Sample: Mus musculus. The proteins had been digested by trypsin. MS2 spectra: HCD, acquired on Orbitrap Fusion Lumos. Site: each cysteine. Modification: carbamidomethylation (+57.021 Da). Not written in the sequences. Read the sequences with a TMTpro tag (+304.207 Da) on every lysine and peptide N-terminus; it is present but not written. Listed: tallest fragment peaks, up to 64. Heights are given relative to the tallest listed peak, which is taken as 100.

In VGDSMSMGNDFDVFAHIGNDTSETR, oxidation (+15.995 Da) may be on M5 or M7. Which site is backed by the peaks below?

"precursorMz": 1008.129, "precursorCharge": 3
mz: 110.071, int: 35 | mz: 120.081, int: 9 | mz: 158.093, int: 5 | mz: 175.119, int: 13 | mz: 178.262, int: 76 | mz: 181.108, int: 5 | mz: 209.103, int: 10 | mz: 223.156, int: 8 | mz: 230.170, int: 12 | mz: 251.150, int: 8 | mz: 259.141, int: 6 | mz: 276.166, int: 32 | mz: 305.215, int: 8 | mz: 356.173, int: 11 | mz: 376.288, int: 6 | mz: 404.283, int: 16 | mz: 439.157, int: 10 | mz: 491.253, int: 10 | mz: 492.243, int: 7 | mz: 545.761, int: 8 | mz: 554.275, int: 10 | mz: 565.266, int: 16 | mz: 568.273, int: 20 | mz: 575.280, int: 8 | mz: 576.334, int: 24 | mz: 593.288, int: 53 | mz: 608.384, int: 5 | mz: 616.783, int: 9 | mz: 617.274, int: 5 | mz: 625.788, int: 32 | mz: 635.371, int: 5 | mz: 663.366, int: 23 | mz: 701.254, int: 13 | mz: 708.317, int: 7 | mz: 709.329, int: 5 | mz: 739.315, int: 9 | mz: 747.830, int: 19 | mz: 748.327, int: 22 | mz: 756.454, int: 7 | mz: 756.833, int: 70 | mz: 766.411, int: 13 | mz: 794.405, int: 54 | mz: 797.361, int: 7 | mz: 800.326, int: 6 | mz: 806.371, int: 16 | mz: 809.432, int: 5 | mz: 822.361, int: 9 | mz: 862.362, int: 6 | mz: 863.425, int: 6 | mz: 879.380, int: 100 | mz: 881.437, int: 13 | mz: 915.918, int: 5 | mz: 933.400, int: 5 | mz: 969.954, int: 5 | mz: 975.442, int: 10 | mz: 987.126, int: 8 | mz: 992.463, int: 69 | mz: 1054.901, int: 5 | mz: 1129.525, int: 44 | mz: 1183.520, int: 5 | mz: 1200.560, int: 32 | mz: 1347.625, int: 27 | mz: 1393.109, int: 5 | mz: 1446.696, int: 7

The fragment evidence, b5 at 794.405 and b6 at 881.437, agrees with M7 but not with M5. The modified residue is M7: VGDSMSM[Oxidation]GNDFDVFAHIGNDTSETR.

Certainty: probable, 90%
Annotation: 175.119 = y1 | 276.166 = y2 | 492.243 = y4 | 593.288 = y5 | 708.317 = y6 | 822.361 = y7 | 879.380 = y8 | 992.463 = y9 | 1129.525 = y10 | 565.266 = y10 2+ | 1200.560 = y11 | 1347.625 = y12 | 1446.696 = y13 | 404.283 = b1 | 576.334 = b3 | 663.366 = b4 | 794.405 = b5 | 881.437 = b6 | 158.093 = y1-NH3 | 259.141 = y2-NH3 | 575.280 = y5-H2O | 862.362 = y8-NH3 | 975.442 = y9-NH3 | 863.425 = b6-H2O | 376.288 = a1 | 635.371 = a4 | 766.411 = a5 | 181.108 = int(AH-CO) | 209.103 = int(AH) | 223.156 = int(HI-CO) | 251.150 = int(HI) | 356.173 = int(FAH) | 110.071 = H immonium | 120.081 = F immonium | 305.215 = cleaved tag